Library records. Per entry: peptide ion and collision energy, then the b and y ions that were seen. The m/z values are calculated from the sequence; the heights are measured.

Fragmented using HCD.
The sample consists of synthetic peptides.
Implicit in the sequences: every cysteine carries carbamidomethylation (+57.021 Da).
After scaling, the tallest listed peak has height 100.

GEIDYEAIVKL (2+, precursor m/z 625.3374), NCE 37
BEGIN PEAKS
[132.10,5] (y1);
[187.07,92] (b2);
[260.20,100] (y2);
[300.16,13] (b3);
[359.27,41] (y3);
[415.18,8] (b4);
[472.35,13] (y4);
[543.39,20] (y5);
[578.25,7] (b5);
[672.43,17] (y6);
[778.33,5] (b7);
[835.49,26] (y7);
[950.52,41] (y8);
[1063.60,8] (y9)
END PEAKS

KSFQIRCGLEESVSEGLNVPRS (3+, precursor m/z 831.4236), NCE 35
BEGIN PEAKS
[106.05,9] (y1);
[216.13,12] (b2);
[262.15,10] (y2);
[359.20,48] (y3);
[458.27,10] (y4);
[572.32,33] (y5);
[610.32,18] (b10++);
[674.84,22] (b11++);
[685.40,10] (y6);
[718.35,21] (b12++);
[742.42,72] (y7);
[871.46,33] (y8);
[958.50,100] (y9);
[977.50,10] (b8);
[1057.56,24] (y10);
[1065.53,13] (y19++);
[1139.07,23] (y20++);
[1144.60,21] (y11);
[1182.58,31] (y21++)
END PEAKS

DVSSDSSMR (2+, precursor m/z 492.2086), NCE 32
BEGIN PEAKS
[175.12,16] (y1);
[215.10,16] (b2);
[302.13,2] (b3);
[389.17,3] (b4);
[393.19,3] (y3);
[480.22,24] (y4);
[595.25,13] (y5);
[682.28,22] (y6);
[769.31,100] (y7)
END PEAKS

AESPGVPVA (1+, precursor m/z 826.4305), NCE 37
BEGIN PEAKS
[189.12,15] (y2);
[201.09,19] (b2);
[286.18,100] (y3);
[288.12,22] (b3);
[385.17,2] (b4);
[385.24,4] (y4);
[442.19,12] (b5);
[539.32,6] (y6);
[541.26,10] (b6);
[638.31,1] (b7)
END PEAKS

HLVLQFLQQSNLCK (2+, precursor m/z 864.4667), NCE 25
BEGIN PEAKS
[147.11,13] (y1);
[251.15,100] (b2);
[307.14,30] (y2);
[350.22,61] (b3);
[420.23,17] (y3);
[463.30,40] (b4);
[534.27,13] (y4);
[591.36,39] (b5);
[621.30,20] (y5);
[711.40,10] (b12++);
[738.43,11] (b6);
[749.36,23] (y6);
[851.51,26] (b7);
[877.42,26] (y7);
[979.57,23] (b8);
[990.50,22] (y8);
[1107.63,14] (b9);
[1137.57,37] (y9);
[1194.66,19] (b10);
[1265.63,31] (y10);
[1378.71,63] (y11);
[1421.79,10] (b12);
[1477.78,86] (y12)
END PEAKS

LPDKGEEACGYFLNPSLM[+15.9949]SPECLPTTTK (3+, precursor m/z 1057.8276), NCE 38
BEGIN PEAKS
[147.11,9] (y1);
[211.14,7] (b2);
[248.16,12] (y2);
[326.17,8] (b3);
[349.21,19] (y3);
[450.26,11] (y4);
[454.27,7] (b4);
[511.29,8] (b5);
[523.76,5] (y9++);
[547.31,100] (y5);
[640.33,7] (b6);
[660.39,14] (y6);
[769.37,11] (b7);
[789.38,4] (y14++);
[820.42,15] (y7);
[840.41,12] (b8);
[949.47,7] (y8);
[1000.44,8] (b9);
[1046.52,35] (y9);
[1057.46,10] (b10);
[1133.55,23] (y10);
[1220.53,17] (b11);
[1280.59,7] (y11);
[1367.59,10] (b12);
[1480.68,8] (b13);
[1480.70,8] (y13);
[1594.72,5] (b14)
END PEAKS